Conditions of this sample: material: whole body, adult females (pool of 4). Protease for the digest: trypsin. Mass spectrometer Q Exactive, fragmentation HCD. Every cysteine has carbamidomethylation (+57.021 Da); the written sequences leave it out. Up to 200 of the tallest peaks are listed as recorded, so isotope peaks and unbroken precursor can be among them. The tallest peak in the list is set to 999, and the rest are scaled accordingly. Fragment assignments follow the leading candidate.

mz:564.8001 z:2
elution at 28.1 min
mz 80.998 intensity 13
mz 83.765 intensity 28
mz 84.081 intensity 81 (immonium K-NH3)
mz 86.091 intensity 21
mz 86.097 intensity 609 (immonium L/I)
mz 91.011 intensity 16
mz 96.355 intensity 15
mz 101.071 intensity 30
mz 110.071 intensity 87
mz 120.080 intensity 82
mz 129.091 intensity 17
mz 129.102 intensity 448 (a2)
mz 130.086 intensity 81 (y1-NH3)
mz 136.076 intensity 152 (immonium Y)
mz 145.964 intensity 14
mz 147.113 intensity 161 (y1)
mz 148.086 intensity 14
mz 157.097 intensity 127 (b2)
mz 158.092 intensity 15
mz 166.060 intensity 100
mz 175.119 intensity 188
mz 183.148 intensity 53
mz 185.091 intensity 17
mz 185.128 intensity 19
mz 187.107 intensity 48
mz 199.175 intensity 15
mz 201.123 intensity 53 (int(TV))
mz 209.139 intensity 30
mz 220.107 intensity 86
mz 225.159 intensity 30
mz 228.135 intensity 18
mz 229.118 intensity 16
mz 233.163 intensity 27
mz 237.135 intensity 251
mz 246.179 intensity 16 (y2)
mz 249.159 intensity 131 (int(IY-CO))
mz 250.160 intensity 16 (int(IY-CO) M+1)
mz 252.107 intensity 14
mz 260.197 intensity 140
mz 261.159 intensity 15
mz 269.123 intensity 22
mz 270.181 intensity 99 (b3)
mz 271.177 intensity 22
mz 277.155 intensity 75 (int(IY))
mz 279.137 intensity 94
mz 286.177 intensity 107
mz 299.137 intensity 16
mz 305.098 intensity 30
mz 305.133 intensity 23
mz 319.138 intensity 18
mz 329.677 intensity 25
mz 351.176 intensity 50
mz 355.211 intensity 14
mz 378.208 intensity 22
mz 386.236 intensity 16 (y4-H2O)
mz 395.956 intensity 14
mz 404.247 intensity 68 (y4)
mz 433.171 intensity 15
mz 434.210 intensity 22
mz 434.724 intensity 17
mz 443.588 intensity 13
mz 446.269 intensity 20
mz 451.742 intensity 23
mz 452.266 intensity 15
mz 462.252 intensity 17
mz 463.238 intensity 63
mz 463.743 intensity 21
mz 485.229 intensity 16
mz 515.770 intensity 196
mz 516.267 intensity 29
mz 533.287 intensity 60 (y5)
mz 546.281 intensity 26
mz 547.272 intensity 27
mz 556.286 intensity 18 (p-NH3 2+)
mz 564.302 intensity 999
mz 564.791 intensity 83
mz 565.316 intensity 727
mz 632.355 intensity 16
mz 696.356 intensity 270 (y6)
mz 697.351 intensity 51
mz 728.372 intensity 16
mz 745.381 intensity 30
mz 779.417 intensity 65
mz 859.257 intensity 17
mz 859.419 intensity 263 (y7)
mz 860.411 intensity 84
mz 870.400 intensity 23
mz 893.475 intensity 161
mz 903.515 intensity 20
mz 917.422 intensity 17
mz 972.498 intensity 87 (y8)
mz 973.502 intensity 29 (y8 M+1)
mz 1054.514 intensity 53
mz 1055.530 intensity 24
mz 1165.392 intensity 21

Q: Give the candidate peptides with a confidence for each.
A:
1. GVIYYEGTVK - 99%

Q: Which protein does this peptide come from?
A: 5'-nucleotidase domain-containing protein 3 (PSYICH_LOCUS4398, A0A9P0G7T1), residues 344 to 353.

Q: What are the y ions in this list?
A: y1, y2, y4, y5, y6, y7 and y8.

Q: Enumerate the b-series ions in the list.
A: b2 and b3.